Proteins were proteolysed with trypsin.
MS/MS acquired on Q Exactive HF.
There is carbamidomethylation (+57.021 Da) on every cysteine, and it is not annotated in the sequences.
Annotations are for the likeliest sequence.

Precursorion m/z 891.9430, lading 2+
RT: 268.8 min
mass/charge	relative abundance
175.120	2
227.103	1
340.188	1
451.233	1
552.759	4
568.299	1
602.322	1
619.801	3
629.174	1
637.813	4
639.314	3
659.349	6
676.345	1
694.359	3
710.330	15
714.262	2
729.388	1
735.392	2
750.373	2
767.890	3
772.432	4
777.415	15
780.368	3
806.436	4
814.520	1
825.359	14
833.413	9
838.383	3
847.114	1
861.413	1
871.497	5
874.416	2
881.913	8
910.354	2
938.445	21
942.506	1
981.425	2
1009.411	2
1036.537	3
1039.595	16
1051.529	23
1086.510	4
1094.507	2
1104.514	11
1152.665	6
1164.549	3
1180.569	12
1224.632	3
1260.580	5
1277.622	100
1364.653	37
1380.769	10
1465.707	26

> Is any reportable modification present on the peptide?
No, none to report.

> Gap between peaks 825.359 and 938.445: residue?
The gap comes to 113.086. The residue that fits is leucine or isoleucine (L/I), residue mass 113.084.

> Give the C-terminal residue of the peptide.
It is arginine (R).

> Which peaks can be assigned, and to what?
175.120 (y(1)+ +R), 451.233 (y(3)+ +FE), 710.330 (y(5)+ +CV), 825.359 (y(6)+ +D), 938.445 (y(7)+ +L), 1051.529 (y(8)+ +L), 1180.569 (y(9)+ +E), 1277.622 (y(10)+ +P), 639.314 (y(10)++), 1364.653 (y(11)+ +S), 1465.707 (y(12)+ +T), 227.103 (internal-PE), 340.188 (internal-PEL), 568.299 (internal-PELLD)

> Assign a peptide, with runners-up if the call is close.
  FGLTSPELLDCVFER (confidence 99%)